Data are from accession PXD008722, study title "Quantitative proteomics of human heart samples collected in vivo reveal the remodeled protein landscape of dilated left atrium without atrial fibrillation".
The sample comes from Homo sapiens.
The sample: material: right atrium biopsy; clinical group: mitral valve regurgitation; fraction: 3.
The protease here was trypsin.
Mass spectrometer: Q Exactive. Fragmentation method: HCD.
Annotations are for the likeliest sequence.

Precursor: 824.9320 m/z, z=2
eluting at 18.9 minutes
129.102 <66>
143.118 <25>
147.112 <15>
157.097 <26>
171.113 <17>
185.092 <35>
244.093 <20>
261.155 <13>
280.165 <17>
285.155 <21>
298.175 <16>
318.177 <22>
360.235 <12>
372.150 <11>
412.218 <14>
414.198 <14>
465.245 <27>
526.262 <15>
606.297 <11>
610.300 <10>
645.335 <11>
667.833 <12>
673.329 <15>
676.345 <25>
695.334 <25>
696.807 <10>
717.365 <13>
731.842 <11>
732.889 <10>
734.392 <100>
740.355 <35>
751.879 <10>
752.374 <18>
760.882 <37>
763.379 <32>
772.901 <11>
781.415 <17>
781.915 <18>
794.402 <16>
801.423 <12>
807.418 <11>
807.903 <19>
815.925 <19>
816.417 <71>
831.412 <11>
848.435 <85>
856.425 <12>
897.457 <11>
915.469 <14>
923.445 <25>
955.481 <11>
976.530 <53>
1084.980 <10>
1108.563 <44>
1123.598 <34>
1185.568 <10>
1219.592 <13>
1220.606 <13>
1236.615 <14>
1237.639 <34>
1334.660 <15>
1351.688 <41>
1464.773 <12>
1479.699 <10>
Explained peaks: 147.112 [y1+]; 360.235 [y3+]; 734.392 [y6+]; 848.435 [y7+]; 976.530 [y8+]; 1123.598 [y9+]; 1237.639 [y10+]; 1351.688 [y11+]; 676.345 [y11++]; 1464.773 [y12+]; 732.889 [y12++]; 781.415 [y13++]; 185.092 [b2+]; 298.175 [b3+]; 412.218 [b4+]; 526.262 [b5+]; 673.329 [b6+]; 801.423 [b7+]; 915.469 [b8+]; 751.879 [b13++]; 129.102 [y1-H2O+]; 717.365 [y6-NH3+]; 831.412 [y7-NH3+]; 1220.606 [y10-NH3+]; 1334.660 [y11-NH3+]; 667.833 [y11-NH3++]; 772.901 [y13-NH3++]; 280.165 [b3-H2O+]; 897.457 [b8-H2O+]; 157.097 [a2+]; 645.335 [a6+]; 815.925 [parent-H2O++]; 816.417 [parent-NH3++]; 781.915 [y13++ isotope]
Match: SPINNFKNPNYGRK 99%
Chemical formula: C73H113N23O21
Protein: Isoform 5 of Integrin beta-1 (ITGB1, P05556-5)
Taxon: Homo sapiens
Order not fixed by the main ion series: P9-Y11, G12-R13
Probably co-isolated: AVNEQGKEVTEFGNK (2+, m/z 825.41): 171.113 [b2+]; 261.155 [y2+]; 285.155 [b3+]; 318.177 [y3+]; 414.198 [b4+]; 465.245 [y4+]; 695.334 [y6+]; 794.402 [y7+]; 923.445 [y8+]; 955.481 [b9+]; 1108.563 [y10+]; 1185.568 [b11+]; 1236.615 [y11+]; 1479.699 [y13+]